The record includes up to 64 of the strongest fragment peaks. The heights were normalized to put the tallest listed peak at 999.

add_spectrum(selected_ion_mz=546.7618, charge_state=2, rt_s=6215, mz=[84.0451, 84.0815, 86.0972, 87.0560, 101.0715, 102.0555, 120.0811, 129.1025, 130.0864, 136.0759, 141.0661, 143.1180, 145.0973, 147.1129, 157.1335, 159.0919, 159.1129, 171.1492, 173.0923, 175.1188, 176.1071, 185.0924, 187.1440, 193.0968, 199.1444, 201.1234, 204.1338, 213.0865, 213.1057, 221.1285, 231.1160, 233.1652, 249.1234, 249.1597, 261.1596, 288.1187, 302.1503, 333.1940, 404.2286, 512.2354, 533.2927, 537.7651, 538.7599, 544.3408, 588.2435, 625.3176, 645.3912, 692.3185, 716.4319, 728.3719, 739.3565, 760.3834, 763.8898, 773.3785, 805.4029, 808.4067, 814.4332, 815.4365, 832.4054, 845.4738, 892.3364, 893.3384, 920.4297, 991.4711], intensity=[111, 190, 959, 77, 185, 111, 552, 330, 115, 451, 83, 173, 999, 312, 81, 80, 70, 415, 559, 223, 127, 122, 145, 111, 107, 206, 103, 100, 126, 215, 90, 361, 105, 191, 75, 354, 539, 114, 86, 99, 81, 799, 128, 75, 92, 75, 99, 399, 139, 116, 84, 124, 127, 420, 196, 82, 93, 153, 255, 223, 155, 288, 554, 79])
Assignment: TADIC[Carbamidomethyl]QAWK
Chance of being right: 0.99
Modifications: carbamidomethylation on C5 | Formula: C47H73N13O15S | Calculated mass: 1091.5070 Da | Precursor mass error: +1.9 ppm | Explained intensity: 39% | Neutral mass: 1091.509 Da
Peak assignments:
mz,ion
84.0451,Q-NH3 immonium
84.0815,K-NH3 immonium
86.0972,L/I immonium
101.0715,Q immonium
129.1025,y(1)-H2O
130.0864,y(1)-NH3
145.0973,a(2)
147.1129,y(1)
159.0919,W immonium
173.0923,b(2)
288.1187,b(3)
333.1940,y(2)
404.2286,y(3)
692.3185,y(5)
805.4029,y(6)
920.4297,y(7)
991.4711,y(8)

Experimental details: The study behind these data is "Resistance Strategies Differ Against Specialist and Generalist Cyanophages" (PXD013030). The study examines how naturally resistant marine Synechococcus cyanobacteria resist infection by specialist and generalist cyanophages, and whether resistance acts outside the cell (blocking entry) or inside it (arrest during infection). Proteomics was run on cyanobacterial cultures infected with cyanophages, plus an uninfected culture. Recorded for this sample: organism: Synechococcus; treatment: cyanophage infection. The peptides come from proteins digested with trypsin. The instrument was Q Exactive, and the fragmentation method was HCD.